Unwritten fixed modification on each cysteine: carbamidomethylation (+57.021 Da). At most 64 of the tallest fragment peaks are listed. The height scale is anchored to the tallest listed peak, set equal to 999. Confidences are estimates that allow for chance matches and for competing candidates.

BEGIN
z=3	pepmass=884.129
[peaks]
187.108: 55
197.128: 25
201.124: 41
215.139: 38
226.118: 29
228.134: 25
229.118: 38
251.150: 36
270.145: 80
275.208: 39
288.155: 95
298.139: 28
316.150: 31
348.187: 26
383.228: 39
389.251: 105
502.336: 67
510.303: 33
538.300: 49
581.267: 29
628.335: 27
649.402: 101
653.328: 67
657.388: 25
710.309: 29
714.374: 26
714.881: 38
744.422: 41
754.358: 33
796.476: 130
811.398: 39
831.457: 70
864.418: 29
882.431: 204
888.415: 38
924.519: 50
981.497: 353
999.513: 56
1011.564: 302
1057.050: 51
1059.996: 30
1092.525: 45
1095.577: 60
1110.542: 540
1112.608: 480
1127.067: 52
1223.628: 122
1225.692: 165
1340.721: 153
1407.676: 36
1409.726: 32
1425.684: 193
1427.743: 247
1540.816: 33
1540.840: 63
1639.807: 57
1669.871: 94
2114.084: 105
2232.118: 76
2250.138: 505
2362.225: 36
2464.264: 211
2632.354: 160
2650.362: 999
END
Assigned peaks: y2 at 275.21, y3 at 389.25, y4 at 502.34, y5 at 649.40, y6 at 796.48, y7 at 924.52, y8 at 1011.56, y9 at 1112.61, y10 at 1225.69, y11 at 1340.72, y12 at 1427.74, y12²⁺ at 714.37, y13 at 1540.84, y14 at 1669.87, y19²⁺ at 1057.05, y20 at 2250.14, y22 at 2464.26, b2 at 187.11, b3 at 288.16, b5 at 538.30, b6 at 653.33, b8 at 811.40, b9 at 882.43, b10 at 981.50, b11 at 1110.54, b12 at 1223.63, b14 at 1425.68, b16 at 1639.81, y9-NH3 at 1095.58, y12-H2O at 1409.73, y20-H2O at 2232.12, b3-H2O at 270.15, b4-H2O at 383.23, b9-H2O at 864.42, b11-H2O at 1092.53, b14-H2O at 1407.68, a5 at 510.30, p at 2650.36, int TL-H2O at 197.13, int VT at 201.12, int TL at 215.14, int LN at 228.13, int VE at 229.12, int LH at 251.15, int LSD-H2O at 298.14, int LSD at 316.15, y12²⁺+i at 714.88
Putative peptide: SVTLHDTGAVELSDLTSQFFLNKK
Est. probability: 0.99
Modifications: none
Formula: C118H188N30O39
Theoretical neutral mass: 2649.3650 Da
Bonds covered: 20 of 23
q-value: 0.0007
Measured neutral mass: 2649.365 Da
Residues whose order the peaks leave open: S1-V2, T7-G8

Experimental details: The sample was taken from Nematostella vectensis. Digestion enzyme: trypsin. For these measurements the instrument was Q Exactive. Fragments with a clear isotope pattern were recalculated as singly charged ions.